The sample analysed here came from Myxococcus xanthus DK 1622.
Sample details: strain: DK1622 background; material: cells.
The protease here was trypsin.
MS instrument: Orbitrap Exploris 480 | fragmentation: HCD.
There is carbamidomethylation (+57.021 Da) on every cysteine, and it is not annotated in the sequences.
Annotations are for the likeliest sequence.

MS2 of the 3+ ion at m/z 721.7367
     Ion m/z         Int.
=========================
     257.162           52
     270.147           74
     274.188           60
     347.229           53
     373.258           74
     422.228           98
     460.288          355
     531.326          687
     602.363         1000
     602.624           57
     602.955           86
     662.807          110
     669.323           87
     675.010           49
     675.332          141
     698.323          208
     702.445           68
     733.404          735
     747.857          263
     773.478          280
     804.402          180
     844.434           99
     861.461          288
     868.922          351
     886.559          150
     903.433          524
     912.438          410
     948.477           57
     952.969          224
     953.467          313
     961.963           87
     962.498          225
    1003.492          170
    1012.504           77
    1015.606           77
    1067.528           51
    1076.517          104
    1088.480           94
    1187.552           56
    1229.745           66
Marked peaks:
y3+ +LSK 347.229
y6+ +ELL 702.445
y7+ +A 773.478
y8+ +L 886.559
Interpretation: ALITGITGQDGSYLAELLLSK - possible
Measured neutral mass: 2162.188 Da
Probable co-eluting peptide: VEDGKEESVDVHAVLESVTQMAASVVR, charge 4, m/z 721.86; its peaks: y2+ 274.188, y3+ 373.258, y4+ 460.288, y5+ 531.326, y6+ 602.363, y7+ 733.404, y8+ 861.461, b10+ 1088.480